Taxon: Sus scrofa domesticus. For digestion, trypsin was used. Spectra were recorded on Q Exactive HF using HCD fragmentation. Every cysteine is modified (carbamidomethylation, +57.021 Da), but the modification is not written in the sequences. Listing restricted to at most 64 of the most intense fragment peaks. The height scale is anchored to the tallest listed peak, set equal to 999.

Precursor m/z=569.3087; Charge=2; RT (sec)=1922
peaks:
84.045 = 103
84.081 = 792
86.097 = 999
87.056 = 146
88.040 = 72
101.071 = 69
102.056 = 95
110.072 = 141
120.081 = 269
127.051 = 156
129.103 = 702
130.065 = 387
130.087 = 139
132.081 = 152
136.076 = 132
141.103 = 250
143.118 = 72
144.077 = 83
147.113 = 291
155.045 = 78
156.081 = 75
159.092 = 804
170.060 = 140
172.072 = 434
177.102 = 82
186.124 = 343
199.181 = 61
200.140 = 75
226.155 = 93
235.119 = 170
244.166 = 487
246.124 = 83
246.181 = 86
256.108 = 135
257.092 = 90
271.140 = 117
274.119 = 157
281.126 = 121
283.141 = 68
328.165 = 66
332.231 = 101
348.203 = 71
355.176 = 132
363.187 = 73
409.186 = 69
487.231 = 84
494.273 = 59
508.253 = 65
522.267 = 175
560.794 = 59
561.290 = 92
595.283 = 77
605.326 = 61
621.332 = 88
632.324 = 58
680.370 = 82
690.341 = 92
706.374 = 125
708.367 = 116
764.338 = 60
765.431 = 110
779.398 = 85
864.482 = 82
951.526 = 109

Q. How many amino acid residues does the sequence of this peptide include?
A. Number of residues: 10.

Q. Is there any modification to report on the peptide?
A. No modifications to list.

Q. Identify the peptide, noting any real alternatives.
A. WSVSSPHIPK 99%

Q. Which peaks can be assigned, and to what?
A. y(1)+ 147.113, y(2)+ 244.166, y(7)+ 765.431, y(9)+ 951.526, b(2)+ 274.119, y(1)-H2O+ 129.103, y(1)-NH3+ 130.087, y(2)-H2O+ 226.155, b(2)-H2O+ 256.108, b(3)-H2O+ 355.176, a(2)+ 246.124, precursor-NH3++ 560.794, PHI internal 348.203, SSPH internal 409.186, imm K-NH3 84.081, imm L/I 86.097, imm H 110.072, imm W 159.092

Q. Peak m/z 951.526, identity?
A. That's y(9)+ at m/z 951.526, in other words the last 9 residues (SVSSPHIPK), charge 1+.

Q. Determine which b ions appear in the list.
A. b2.

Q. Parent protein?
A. Plasminogen (PLG, P06867), residues 127 to 136 (not unique: other genes encoding it, 25).

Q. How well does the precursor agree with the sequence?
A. Calculation gives m/z 569.3062, hence an error of +4.4 ppm.